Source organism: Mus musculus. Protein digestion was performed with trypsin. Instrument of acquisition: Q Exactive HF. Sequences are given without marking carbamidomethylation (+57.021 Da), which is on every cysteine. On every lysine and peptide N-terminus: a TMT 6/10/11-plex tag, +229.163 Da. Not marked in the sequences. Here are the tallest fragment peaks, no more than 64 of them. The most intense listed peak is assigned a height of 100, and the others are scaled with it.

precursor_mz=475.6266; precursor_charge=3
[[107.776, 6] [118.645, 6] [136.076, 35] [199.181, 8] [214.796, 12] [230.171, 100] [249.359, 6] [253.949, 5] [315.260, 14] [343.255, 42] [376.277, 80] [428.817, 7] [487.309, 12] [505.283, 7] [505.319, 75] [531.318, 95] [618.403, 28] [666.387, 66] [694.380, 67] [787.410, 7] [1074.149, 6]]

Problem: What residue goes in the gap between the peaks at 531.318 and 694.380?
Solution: Difference 163.062, in line with tyrosine (Y) (residue mass 163.063).

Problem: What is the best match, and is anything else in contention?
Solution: IMGYIIEK, probability 99%

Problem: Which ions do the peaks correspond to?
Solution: 136.076 is imm Y, 230.171 is cleaved tag, 315.260 is a1, 343.255 is b1, 376.277 is y1, 487.309 is y2-H2O, 505.319 is y2, 531.318 is b3, 618.403 is y3, 666.387 is a4, 694.380 is b4

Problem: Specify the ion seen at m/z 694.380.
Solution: m/z 694.380, ion b4, the first 4 residues (IMGY), charge 1+.

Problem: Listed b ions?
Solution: b1, b3 and b4.

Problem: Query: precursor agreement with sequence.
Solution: Against the calculated m/z of 475.6244, the error is +4.6 ppm.